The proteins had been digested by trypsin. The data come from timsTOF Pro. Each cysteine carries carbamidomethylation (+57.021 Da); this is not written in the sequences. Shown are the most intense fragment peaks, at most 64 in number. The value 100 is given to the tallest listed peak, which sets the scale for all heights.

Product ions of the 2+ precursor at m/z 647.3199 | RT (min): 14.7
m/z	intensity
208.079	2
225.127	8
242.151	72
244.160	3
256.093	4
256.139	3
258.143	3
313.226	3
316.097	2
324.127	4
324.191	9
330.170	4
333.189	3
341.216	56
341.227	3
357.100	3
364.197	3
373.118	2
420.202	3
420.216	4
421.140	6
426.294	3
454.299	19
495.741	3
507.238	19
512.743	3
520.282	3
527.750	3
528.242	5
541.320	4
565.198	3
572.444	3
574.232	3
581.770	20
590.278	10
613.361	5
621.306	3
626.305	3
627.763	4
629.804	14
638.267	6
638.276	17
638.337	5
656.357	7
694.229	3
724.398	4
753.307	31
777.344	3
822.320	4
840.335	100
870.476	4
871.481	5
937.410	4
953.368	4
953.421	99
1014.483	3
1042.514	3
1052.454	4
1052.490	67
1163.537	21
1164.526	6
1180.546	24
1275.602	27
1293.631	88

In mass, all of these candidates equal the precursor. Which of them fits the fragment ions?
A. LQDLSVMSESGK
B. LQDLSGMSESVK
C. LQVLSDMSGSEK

Option: C; peptide: LQVLSDMSGSEK. Matched b and y ions stand at 7 for A, 3 for B and 12 for C.

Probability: 99%
Explained peaks:
242.151	b2
258.143	y2-H2O
313.226	a3
324.191	b3-NH3
341.216	b3
420.202	y4
454.299	b4
507.238	y5
581.770	y11-H2O^2
638.276	y6
638.337	b6-H2O
656.357	b6
753.307	y7
822.320	y8-H2O
840.335	y8
953.421	y9
1052.490	y10
1180.546	y11
1293.631	parent